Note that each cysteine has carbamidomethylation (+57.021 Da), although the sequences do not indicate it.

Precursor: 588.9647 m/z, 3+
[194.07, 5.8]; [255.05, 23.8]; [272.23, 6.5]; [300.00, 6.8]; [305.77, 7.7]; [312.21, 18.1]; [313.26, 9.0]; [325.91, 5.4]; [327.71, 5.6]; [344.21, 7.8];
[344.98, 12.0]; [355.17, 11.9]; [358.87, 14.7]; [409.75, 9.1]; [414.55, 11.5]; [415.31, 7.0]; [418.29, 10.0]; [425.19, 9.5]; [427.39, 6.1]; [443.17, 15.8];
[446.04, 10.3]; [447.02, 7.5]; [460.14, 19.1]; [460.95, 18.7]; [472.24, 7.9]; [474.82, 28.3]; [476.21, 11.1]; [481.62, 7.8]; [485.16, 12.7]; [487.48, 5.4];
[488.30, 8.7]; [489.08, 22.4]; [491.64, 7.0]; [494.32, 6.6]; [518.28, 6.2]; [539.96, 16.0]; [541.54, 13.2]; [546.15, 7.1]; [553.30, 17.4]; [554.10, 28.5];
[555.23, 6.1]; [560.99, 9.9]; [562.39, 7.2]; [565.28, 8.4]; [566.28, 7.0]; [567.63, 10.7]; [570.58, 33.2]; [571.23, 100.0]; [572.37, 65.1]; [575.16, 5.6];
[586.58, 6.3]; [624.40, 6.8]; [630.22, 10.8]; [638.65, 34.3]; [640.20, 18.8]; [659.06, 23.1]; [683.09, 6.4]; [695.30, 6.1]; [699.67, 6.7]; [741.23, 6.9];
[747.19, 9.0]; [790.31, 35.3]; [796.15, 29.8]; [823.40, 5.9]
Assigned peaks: 489.08 = y4, 659.06 = y6, 485.16 = y8 2+, 541.54 = y9 2+, 358.87 = b3, 683.09 = b7, 796.15 = b8, 472.24 = b9 2+, 638.65 = b12 2+
Shortlist:
1. SDRPGGLLM(+15.99)YGIPNMK (90%)
Chemical formula: C76H125N21O23S2; Calculated mass: 1763.8699 Da; Precursor mass error: +1.4 ppm; Bonds covered: 6 of 15; Source protein: Glutamate synthase (NADH) small subunit (C8U37_10540, A0A2T5IMU9); Residues: 183-198; Order not shown by the fragments: S1-R3, P4-L7, G11-I12, P13-K16

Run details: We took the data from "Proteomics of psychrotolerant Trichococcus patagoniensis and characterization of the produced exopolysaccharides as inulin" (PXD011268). Taxonomy: Trichococcus patagoniensis. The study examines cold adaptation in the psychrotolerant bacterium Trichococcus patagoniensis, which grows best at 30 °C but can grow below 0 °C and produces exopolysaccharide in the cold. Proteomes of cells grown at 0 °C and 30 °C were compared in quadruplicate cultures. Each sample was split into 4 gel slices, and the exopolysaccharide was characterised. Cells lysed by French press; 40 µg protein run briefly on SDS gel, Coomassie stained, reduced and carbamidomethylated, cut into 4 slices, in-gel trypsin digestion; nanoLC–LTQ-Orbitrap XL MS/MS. Sample details: strain: DSM 18806T; material: cells; treatment: growth at 30 °C; extract: French press lysate, in-gel tryptic digest; fraction: gel slice b. The protease here was trypsin. Fragmentation was done with CID. Low-resolution MS/MS; allow 0.5 m/z on fragment masses.